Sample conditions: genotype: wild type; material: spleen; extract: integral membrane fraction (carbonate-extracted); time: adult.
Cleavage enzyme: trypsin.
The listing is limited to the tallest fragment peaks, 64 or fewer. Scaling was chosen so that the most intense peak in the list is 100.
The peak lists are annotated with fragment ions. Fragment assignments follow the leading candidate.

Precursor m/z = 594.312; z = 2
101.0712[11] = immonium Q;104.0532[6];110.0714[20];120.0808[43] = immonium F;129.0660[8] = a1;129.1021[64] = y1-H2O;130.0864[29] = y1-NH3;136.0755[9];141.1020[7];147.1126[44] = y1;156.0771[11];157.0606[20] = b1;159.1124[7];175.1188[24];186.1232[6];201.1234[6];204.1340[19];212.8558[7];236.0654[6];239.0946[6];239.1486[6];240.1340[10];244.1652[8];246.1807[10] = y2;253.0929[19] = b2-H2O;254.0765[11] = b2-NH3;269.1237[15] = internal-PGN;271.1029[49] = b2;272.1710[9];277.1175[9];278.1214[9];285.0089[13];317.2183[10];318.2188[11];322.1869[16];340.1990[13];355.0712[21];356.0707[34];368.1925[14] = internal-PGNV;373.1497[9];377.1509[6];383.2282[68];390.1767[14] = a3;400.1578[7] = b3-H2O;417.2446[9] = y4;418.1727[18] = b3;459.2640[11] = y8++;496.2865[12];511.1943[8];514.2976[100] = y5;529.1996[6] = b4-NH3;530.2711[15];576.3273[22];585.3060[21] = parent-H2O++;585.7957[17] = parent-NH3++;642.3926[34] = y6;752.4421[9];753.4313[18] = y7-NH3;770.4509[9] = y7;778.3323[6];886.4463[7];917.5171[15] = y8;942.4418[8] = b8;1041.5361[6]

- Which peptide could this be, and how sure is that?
  [+27.9949]-QNFQKPGNVK 85%; else other 15%

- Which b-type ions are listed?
  b1, b2, b3 and b8.

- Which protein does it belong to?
  MICOS complex subunit Mic26 (Apoo, Q9DCZ4), residues 183 to 192.

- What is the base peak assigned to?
  Peak at m/z 514.2976, assigned y5: the last 5 residues (PGNVK), charge 1+.